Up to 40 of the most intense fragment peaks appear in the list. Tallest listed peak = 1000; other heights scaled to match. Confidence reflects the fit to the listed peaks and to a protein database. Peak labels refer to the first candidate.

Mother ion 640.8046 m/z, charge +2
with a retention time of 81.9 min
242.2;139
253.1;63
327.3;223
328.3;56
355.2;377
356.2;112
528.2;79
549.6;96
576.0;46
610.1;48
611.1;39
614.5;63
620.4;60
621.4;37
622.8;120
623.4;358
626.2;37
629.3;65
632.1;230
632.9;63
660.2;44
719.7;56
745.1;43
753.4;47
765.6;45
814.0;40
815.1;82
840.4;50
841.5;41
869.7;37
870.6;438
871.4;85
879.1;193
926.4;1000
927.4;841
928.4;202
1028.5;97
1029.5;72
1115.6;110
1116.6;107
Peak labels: {"242.2": "b_3", "253.1": "y_2", "327.3": "a_4", "355.2": "b_4", "356.2": "b_4 13C", "528.2": "y_5", "620.4": "b_7-H2O", "632.1": "precursor-H2O++", "753.4": "b_8", "840.4": "b_9", "926.4": "y_9", "1028.5": "b_11", "1029.5": "b_11 13C", "1115.6": "b_12"}
Shortlist:
  LGALPGEDSSTSF: 99%
Modified residues: none; Chemical formula: C55H85N13O22; Calculated monoisotopic mass: 1279.5932 Da; Explained intensity: 45%; Bonds covered: 6 of 12; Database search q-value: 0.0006; Protein match: Sex hormone-binding globulin (SHBG, P04278); Location: 349-361; Order not fixed by the main ion series: L1-A3, P5-D8, S10-T11

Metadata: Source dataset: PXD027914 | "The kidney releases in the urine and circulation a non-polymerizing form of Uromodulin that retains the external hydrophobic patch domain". The sample under study is from Homo sapiens. Sample details: method: Orbitrap Fusion Lumos, chymotrypsin digest, CID. Protease for the digest: chymotrypsin. Fragmentation method: CID. Low-resolution MS/MS; allow 0.5 m/z on fragment masses.